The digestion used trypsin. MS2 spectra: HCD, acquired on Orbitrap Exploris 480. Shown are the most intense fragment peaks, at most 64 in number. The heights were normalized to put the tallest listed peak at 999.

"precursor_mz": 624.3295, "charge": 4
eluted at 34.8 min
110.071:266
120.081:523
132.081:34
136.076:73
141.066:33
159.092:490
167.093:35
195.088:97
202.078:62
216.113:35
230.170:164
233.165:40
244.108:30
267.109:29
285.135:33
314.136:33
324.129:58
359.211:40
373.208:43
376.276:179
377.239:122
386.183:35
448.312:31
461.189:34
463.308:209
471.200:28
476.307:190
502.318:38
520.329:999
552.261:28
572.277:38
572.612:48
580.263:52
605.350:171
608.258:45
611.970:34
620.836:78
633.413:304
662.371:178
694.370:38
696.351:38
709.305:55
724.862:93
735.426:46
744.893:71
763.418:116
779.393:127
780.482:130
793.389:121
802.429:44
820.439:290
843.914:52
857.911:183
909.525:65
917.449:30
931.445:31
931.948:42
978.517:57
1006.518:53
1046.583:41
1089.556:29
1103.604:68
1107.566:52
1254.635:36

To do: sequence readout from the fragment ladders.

For precursor m/z 624.3295 and charge 4+: neutral mass 2493.289 Da.

Beginning at water plus a proton (19.018), read the y ions from the C-terminus:
y1 376.276: +357.258 = K(+229.16)
y2 463.308: +87.032 = S
y3 520.329: +57.021 = G
y4 633.413: +113.084 = L/I
y5 780.482: +147.069 = F
y6 909.525: +129.043 = E
y7 1046.583: +137.058 = H
y8 1103.604: +57.021 = G
How far from the last y ion to MH+? 1390.69 = a gap (residues unknown)

b series, N-terminal end first, starting from the mass of a proton (1.007):
b1 377.239: +376.232 = F with the terminal +229.16
b2 476.307: +99.068 = V
b3 605.350: +129.043 = E
b4 662.371: +57.021 = G
b5 763.418: +101.047 = T
b6 820.439: +57.021 = G
b7 1006.518: +186.079 = W
b8 1107.566: +101.048 = T
b9 1254.635: +147.069 = F

From b 1254.635, y 1103.604 and the neutral mass: 137.06 = H

Calculated mass 2493.285 Da; matched peptide (tmt)-FVEGTGWTFHGHEFLGSK(tmt). Note that the steps do not separate L from I.

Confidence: 99%
Peak annotations: 110.071 (imm H); 120.081 (imm F); 159.092 (imm W); 167.093 (int. HG-CO); 195.088 (int. HG); 216.113 (int. GW-CO); 230.170 (tag ion); 244.108 (int. GW); 267.109 (int. HE); 285.135 (int. FH); 324.129 (int. GHE); 376.276 (y1); 377.239 (b1); 386.183 (int. TFH); 448.312 (a2); 461.189 (int. HGHE); 463.308 (y2); 471.200 (int. GHEF); 476.307 (b2); 502.318 (y3-H2O); 520.329 (y3); 572.277 (b13+++); 572.612 (b13+++ isotope); 605.350 (b3); 620.836 (y9++); 633.413 (y4); 662.371 (b4); 694.370 (y10++); 696.351 (b10++); 724.862 (b11++); 735.426 (a5); 744.893 (y11++); 763.418 (b5); 780.482 (y5); 793.389 (b12++); 802.429 (b6-H2O); 820.439 (b6); 857.911 (b13++); 909.525 (y6); 931.445 (b14++); 931.948 (b14++ isotope); 1006.518 (b7); 1046.583 (y7); 1089.556 (b8-H2O); 1103.604 (y8); 1107.566 (b8); 1254.635 (b9)